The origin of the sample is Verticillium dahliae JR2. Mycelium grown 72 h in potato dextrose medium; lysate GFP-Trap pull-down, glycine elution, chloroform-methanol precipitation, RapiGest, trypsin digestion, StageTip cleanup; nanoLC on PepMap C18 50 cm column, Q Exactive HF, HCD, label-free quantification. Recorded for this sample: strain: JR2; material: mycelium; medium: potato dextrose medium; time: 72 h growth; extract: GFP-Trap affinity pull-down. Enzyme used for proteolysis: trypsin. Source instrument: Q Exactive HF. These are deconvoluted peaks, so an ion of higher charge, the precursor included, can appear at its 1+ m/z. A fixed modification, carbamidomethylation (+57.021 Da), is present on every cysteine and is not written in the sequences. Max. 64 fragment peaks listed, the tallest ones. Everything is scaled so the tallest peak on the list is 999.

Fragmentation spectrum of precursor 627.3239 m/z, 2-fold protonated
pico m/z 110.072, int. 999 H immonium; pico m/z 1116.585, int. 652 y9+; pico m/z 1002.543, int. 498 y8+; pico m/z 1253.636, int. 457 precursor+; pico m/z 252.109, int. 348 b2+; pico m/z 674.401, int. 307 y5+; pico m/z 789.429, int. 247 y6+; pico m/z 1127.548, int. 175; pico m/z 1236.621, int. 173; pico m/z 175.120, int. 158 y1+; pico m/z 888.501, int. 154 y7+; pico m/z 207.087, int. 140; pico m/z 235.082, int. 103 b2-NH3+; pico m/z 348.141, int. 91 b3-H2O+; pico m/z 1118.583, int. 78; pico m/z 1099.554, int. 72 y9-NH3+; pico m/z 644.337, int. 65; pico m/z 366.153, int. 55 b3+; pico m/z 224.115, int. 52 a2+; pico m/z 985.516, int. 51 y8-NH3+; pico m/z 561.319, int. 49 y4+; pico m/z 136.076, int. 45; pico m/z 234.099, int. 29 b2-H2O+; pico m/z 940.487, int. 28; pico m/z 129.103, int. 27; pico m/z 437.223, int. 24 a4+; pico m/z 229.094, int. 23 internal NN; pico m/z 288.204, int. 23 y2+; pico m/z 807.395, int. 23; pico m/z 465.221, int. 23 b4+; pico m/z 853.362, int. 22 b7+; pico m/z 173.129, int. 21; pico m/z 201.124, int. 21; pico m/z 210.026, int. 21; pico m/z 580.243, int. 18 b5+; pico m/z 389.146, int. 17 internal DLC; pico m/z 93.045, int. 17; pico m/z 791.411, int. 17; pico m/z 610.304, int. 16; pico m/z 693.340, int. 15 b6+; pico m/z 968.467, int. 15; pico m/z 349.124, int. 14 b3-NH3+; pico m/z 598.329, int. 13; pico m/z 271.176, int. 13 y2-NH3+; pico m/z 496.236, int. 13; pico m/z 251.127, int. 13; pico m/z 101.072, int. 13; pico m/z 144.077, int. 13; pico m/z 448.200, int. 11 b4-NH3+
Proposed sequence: HNNVDLCIIR, secure, 99%
Modifications: only the fixed ones
Theoretical neutral mass: 1252.6346 Da
Precursor mass error: -1.1 ppm
Backbone bonds with an ion: 9 of 9
Protein's organism: Verticillium dahliae
Observed mass: 1252.633 Da